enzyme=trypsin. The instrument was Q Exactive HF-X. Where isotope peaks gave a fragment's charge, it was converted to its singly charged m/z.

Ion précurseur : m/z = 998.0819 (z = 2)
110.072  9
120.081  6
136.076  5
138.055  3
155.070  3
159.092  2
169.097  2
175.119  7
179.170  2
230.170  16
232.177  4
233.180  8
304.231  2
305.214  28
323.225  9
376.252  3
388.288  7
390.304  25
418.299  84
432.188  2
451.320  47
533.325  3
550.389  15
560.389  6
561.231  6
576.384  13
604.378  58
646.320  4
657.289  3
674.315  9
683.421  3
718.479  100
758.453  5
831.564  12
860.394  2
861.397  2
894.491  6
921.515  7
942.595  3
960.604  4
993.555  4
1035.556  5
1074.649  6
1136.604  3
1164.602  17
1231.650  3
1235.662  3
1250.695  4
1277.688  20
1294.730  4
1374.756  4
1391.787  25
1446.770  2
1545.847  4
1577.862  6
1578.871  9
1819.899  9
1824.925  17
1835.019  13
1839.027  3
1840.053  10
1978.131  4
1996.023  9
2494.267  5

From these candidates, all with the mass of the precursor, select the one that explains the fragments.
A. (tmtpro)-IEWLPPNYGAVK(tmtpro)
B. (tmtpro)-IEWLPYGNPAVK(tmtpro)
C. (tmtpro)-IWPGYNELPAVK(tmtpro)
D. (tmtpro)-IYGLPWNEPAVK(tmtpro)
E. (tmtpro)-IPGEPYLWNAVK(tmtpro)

Candidate C.

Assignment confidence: 99%
Fragment assignments: 136.076 -> imm. Y | 159.092 -> imm. W | 169.097 -> int PA | 305.214 -> tag ion | 390.304 -> a1 | 418.299 -> b1 | 432.188 -> int PGYN | 451.320 -> y1 | 550.389 -> y2 | 561.231 -> int PGYNE | 576.384 -> a2 | 604.378 -> b2 | 674.315 -> int PGYNEL | 683.421 -> b3-H2O | 718.479 -> y4 | 758.453 -> b4 | 831.564 -> y5 | 921.515 -> b5 | 942.595 -> y6-H2O | 960.604 -> y6 | 1035.556 -> b6 | 1074.649 -> y7 | 1136.604 -> a7 | 1164.602 -> b7 | 1277.688 -> b8 | 1294.730 -> y9 | 1391.787 -> y10 | 1577.862 -> y11 | 1578.871 -> y11 isotope